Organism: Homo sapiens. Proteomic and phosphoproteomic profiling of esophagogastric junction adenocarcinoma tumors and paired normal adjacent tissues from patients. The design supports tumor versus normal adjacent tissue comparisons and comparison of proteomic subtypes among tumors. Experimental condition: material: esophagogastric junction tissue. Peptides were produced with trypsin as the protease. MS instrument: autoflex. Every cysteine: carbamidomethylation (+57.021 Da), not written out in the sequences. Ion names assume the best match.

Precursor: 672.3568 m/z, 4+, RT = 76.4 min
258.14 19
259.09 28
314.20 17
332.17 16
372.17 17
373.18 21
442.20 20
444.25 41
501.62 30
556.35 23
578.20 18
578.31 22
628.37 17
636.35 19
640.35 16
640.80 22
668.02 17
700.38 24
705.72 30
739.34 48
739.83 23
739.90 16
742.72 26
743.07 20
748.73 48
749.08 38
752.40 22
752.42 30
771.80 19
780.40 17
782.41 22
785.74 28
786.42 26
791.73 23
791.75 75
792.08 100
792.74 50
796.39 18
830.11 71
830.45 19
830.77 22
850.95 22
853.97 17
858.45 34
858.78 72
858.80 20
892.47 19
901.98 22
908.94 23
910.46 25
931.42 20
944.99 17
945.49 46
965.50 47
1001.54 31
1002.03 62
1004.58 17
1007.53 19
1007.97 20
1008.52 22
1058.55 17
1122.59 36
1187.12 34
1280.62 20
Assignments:
y4 444.25
y6 628.37
y9 1008.52
y14^2 782.41
y15^2 850.95
y17^2 944.99
y18^2 1001.54
y18^3 668.02
y19^3 705.72
y20^2 1122.59
y20^3 748.73
y21^2 1187.12
y21^3 791.75
y23^3 858.45
y2-H2O 258.14
y16-H2O^2 892.47
y18^2 iso1 1002.03
Sequence: ISIEEIISTHSLLLEHQDAIAPEK - strong
PTMs: none; Elemental formula: C119H196N30O40; Calculated monoisotopic mass: 2685.4225 Da; Error: -9.1 ppm; Bond coverage: 11 of 23; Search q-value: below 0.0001; Protein match: Ras GTPase-activating-like protein IQGAP2 (IQGAP2, Q13576); Species: Homo sapiens; Precursor neutral mass: 2685.398 Da; Residues the ladder does not order: S2-I3, S8-T9, S11-E15, H16-D18, A19-I20, A21-K24